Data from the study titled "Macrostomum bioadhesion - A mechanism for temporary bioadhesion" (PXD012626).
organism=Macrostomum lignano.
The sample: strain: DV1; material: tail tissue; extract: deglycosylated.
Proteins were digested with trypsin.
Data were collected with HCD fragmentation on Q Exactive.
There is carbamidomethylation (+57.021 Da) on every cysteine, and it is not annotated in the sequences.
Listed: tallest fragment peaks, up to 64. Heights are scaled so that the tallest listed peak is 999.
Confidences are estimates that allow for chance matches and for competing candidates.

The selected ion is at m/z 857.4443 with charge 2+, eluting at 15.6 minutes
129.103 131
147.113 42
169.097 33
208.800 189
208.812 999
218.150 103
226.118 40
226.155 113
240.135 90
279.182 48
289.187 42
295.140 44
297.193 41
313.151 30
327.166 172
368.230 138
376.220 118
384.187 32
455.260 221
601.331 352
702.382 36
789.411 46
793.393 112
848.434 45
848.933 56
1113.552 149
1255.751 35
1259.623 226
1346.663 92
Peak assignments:
147.113 → y1
218.150 → y2
289.187 → y3
376.220 → y4
601.331 → y6
702.382 → y7
789.411 → y8
1259.623 → y13
1346.663 → y14
793.393 → y17++
226.155 → b2
297.193 → b3
368.230 → b4
455.260 → b5
1113.552 → b12
129.103 → y1-H2O
279.182 → b3-H2O
848.434 → prec-H2O++
848.933 → prec-NH3++
169.097 → int PA
226.118 → int PQ
240.135 → int PAA
295.140 → int PQS-H2O
313.151 → int PQS
327.166 → int TPQ
384.187 → int PQSA
Candidate: KPAASPASNTSTPQSAAK
Estimated confidence: 99%
Precursor error: +2.8 ppm | Cleavages seen: 12 of 17 | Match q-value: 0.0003 | Precursor neutral mass: 1712.874 Da | Residues whose order the peaks leave open: P6-T10, P13-Q14